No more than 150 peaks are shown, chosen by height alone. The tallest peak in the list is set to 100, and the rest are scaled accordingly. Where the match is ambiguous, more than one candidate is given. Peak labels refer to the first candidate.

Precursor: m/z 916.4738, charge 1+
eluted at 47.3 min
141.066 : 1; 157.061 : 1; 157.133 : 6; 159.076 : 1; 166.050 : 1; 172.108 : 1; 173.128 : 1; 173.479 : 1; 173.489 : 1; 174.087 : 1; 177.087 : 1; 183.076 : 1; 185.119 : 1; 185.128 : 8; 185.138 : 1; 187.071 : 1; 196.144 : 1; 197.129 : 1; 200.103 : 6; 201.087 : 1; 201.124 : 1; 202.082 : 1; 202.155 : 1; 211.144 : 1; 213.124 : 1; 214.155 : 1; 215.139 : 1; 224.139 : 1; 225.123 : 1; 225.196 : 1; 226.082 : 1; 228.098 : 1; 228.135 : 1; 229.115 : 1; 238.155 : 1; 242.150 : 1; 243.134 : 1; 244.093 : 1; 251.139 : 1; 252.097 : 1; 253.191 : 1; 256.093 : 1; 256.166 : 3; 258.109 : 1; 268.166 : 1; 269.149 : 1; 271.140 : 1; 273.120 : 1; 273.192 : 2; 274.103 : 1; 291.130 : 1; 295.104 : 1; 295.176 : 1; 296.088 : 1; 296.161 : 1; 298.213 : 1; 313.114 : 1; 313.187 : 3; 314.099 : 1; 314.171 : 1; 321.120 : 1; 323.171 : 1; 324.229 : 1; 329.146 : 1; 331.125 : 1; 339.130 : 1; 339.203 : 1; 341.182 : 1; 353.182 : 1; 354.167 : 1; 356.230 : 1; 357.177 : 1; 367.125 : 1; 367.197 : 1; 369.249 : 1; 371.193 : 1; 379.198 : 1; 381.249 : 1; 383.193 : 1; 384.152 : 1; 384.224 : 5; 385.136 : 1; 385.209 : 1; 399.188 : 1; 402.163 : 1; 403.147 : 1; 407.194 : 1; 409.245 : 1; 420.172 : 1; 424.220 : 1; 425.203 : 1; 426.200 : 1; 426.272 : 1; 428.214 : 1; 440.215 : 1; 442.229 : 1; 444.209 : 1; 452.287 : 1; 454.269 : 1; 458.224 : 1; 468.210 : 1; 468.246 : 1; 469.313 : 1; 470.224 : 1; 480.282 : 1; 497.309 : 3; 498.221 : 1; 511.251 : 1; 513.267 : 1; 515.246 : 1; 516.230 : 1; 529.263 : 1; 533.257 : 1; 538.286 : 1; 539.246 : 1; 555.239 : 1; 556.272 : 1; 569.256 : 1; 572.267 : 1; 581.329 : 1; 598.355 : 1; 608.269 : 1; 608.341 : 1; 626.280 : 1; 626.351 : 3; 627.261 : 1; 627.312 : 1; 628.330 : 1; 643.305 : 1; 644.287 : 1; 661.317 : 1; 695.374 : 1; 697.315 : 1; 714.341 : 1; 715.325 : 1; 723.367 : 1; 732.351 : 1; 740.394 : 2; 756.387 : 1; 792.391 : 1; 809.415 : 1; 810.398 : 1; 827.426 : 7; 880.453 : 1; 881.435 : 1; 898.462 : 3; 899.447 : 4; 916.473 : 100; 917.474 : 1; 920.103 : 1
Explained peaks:
p+ 916.47
b2+ 185.13
b8+ 827.43
internal AQ 200.10
a2+ 157.13
b4+ 384.22
p-NH3+ 899.45
b5+ 497.31
internal LAQ 313.19
b3+ 256.17
b6+ 626.35
p-H2O+ 898.46
b7+ 740.39
b8-NH3+ 810.40
a5+ 469.31
internal QI-CO 214.16
internal IE 243.13
y5+ 533.26
internal QI 242.15
internal AQIE 442.23
internal QIE 371.19
internal EN-H2O 226.08
internal NS 202.08
y7+ 732.35
internal IEN 357.18
y6-H2O+ 643.31
b7-NH3+ 723.37
y6+ 661.32
b5-NH3+ 480.28
internal EN 244.09
y5-NH3+ 516.23
a4+ 356.23
internal ENS-H2O 313.11
y5-H2O+ 515.25
internal IE-H2O 225.12
b4-NH3+ 367.20
y3-H2O+ 273.12
b8-H2O+ 809.42
p+ M+1 917.47
internal QIE-H2O 353.18
internal LAQI 426.27
y2+ 177.09
internal IENS 444.21
internal IE-CO 215.14
y4-H2O+ 402.16
y7-H2O+ 714.34
y4-NH3+ 403.15
y3+ 291.13
a6+ 598.36
y7-NH3+ 715.33
y2-H2O+ 159.08
internal AQ-CO 172.11
internal ENS 331.13
y4+ 420.17
b6-H2O+ 608.34
internal NS-CO 174.09
y6-NH3+ 644.29
Possible peptides:
#1 ALAQIENSA [99%]
PTMs: none | Formula: C38H65N11O15 | Monoisotopic mass: 915.4662 Da | Error: +0.4 ppm | Cleavages seen: 7 of 8 | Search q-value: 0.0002 | Neutral mass: 915.467 Da

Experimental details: The origin of the sample is Homo sapiens. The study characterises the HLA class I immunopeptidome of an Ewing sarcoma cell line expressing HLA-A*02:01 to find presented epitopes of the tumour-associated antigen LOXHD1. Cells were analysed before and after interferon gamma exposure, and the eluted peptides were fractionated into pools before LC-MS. Conditions of this sample: run type: fraction series; strain: SK-N-MC expressing HLA-A*02:01; material: cells; health: Ewing sarcoma; treatment: interferon gamma; dose: 100 IU/mL; time: 24 h; extract: HLA class I peptides (bb7.2 immunoprecipitation); fraction: 2. The peptides under study were measured in the absence of a protease digestion step. These are HCD spectra acquired on Orbitrap Fusion.